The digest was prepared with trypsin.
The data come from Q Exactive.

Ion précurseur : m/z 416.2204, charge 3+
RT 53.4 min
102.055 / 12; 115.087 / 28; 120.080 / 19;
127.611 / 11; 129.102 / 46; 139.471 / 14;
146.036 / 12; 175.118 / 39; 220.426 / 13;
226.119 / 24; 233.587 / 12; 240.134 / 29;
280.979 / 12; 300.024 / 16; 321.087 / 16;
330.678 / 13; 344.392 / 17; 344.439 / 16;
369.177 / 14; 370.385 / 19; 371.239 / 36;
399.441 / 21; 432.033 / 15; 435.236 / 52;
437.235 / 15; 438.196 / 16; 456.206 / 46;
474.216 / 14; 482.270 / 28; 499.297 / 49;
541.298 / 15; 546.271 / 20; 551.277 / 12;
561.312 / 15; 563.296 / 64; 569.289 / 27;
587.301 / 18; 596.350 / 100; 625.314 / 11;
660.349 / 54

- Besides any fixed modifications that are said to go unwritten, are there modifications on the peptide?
  Yes, the peptide is modified: oxidation on M8.

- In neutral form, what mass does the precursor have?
  With 1.00728 as the proton mass, (m/z − 1.00728) × 3 = 1245.639 Da.

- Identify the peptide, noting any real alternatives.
  - EKESLPQM(+15.99)LR - confident

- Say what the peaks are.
  175.118,y1 +R
435.236,y3 +M(+15.99)L
563.296,y4 +Q
660.349,y5 +P
330.678,y5++
474.216,b4
587.301,b5 +L
371.239,y3-CH4SO
499.297,y4-CH4SO
546.271,y4-NH3
596.350,y5-CH4SO
240.134,b2-H2O
369.177,b3-H2O
456.206,b4-H2O
569.289,b5-H2O
102.055,a1

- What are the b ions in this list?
  b4 and b5.